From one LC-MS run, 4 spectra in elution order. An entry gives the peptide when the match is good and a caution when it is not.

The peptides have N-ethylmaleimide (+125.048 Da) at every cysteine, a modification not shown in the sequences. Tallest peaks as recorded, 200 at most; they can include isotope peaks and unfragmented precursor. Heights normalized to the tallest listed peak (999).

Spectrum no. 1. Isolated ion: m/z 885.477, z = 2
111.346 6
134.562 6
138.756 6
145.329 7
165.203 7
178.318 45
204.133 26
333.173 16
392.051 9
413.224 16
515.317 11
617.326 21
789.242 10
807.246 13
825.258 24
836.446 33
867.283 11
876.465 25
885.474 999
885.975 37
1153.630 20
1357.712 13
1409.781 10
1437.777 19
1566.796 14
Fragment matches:
y2 204.133
y3 333.173
y7 617.326
y15 1357.712
b5 413.224
b13 1153.630
b17 1437.777
b18 1566.796
a17 1409.781
precursor-H2O 2+ 876.465
precursor 2+ 885.474
precursor 2+ M+1 885.975
Peptide call: AGAGRPISVASSVGGGLEGK (60%); else something else (40%)
Precursor neutral mass: 1768.939 Da

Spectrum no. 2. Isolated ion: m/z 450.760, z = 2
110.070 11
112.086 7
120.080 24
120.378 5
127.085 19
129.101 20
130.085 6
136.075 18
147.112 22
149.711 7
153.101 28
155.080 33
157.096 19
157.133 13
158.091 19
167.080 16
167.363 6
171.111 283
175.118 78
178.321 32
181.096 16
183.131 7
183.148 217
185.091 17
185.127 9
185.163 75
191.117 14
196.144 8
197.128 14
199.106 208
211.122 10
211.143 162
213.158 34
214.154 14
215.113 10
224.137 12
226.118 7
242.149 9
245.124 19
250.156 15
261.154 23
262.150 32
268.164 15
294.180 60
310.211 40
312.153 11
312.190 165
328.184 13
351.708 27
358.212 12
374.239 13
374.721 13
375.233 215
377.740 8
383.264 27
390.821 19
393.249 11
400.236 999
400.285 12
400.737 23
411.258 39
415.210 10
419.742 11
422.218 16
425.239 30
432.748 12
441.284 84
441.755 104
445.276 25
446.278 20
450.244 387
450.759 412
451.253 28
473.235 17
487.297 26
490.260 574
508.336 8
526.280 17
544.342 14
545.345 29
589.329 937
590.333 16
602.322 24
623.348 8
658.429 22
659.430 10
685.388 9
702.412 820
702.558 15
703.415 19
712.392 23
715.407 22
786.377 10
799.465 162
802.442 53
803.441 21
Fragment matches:
y1 175.118
y2 262.150
y3 375.233
y4 490.260
y5 589.329
y6 702.412
y6 2+ 351.708
y7 799.465
y7 2+ 400.236
b2 199.106
b3 312.190
b4 411.258
b5 526.280
y1-NH3 158.091
y2-NH3 245.124
y3-NH3 358.212
y4-NH3 473.235
y6-NH3 685.388
b2-H2O 181.096
b3-H2O 294.180
b4-H2O 393.249
a2 171.111
a4 383.264
precursor-H2O 2+ 441.755
precursor 2+ 450.759
internal PL-CO 183.148
internal LV-CO 185.163
internal PL 211.143
internal LV 213.158
internal PLV 310.211
internal LVD 328.184
internal PLVD 425.239
imm(R-NH3) 112.086
y7 2+ M+1 400.737
y5 M+1 590.333
y6 M+1 703.415
Peptide call: TPLVDLSR (99%)
Mods: none
Molecular formula: C39H69N11O13
Precursor neutral mass: 899.505 Da

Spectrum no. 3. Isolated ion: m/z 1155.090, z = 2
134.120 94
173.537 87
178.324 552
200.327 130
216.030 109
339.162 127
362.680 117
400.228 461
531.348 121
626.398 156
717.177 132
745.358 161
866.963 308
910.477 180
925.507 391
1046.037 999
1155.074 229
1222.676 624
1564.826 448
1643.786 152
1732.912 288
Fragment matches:
y4 400.228
y6 626.398
y9 925.507
y12 1222.676
y16 1564.826
y18 1732.912
y18 2+ 866.963
y19 2+ 910.477
y22 2+ 1046.037
Peptide call: FAPSSSPAPSSAPSLPSDLIPGAR (90%)
Mods: none
Molecular formula: C102H161N27O34
Protein's organism: Rhodotorula toruloides
Precursor neutral mass: 2308.165 Da

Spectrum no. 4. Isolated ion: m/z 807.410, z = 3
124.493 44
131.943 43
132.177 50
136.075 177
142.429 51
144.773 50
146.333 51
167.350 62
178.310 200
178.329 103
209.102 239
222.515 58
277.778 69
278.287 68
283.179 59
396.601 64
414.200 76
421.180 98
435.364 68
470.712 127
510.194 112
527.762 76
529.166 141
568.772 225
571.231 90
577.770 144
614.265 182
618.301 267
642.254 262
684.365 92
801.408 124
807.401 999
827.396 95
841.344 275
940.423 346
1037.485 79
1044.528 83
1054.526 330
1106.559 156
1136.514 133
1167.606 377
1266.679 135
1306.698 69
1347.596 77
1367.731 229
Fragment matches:
y7 827.396
y7 2+ 414.200
y9 1054.526
y9 2+ 527.762
y10 1167.606
y11 1266.679
y12 1367.731
y12 2+ 684.365
y20 2+ 1106.559
b2 209.102
b5 510.194
b8 841.344
b8 2+ 421.180
b9 940.423
b9 2+ 470.712
b11 2+ 577.770
y9-NH3 1037.485
b11-H2O 1136.514
b11-H2O 2+ 568.772
b12-H2O 2+ 618.301
precursor-H2O 3+ 801.408
imm(Y) 136.075
Peptide call: AHEGDPYAVLTVLNLNVHESNK (90%)
Mods: none
Molecular formula: C106H166N30O35
Protein's organism: Rhodotorula toruloides
Precursor neutral mass: 2419.208 Da

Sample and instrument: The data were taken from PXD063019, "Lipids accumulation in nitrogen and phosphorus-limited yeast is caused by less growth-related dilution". The study covers Yarrowia lipolytica and Rhodotorula toruloides. Sample details: strain: IFO0880; material: cells; method: label-free data-dependent acquisition, Orbitrap Fusion Lumos. Proteolysis: trypsin. Note that fragmentation was by HCD.